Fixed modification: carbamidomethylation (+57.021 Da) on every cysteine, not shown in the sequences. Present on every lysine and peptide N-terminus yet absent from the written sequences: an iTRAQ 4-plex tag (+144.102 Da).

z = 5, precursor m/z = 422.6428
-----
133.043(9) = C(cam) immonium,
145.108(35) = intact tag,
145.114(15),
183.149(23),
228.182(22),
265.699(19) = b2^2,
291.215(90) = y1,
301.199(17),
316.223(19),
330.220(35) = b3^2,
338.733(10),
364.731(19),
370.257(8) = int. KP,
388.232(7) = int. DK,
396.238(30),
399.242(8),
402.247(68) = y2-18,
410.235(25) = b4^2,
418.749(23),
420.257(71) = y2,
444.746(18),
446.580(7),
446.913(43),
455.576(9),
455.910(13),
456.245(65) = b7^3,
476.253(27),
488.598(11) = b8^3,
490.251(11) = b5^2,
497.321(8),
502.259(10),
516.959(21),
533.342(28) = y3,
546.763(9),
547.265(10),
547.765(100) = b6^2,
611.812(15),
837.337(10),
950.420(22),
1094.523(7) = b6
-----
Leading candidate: LKECCDKPLLEK
ID confidence: 0.99
Mods: only the fixed ones; Monoisotopic mass: 2108.1821 Da; Explained intensity: 59%; Bonds covered: 10 of 11; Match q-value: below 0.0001; Source protein: Albumin (ALB, P02769); Residues: 298-309; Taxon: Bos taurus; Neutral mass: 2108.178 Da

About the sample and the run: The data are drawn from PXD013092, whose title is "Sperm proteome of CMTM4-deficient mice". Sampled organism(s): Mus musculus. Sample details: material: sperm; itraq mix: Cmtm4 knockout and wild type. Digestion protease: trypsin. Measurements were performed with Q Exactive as the instrument.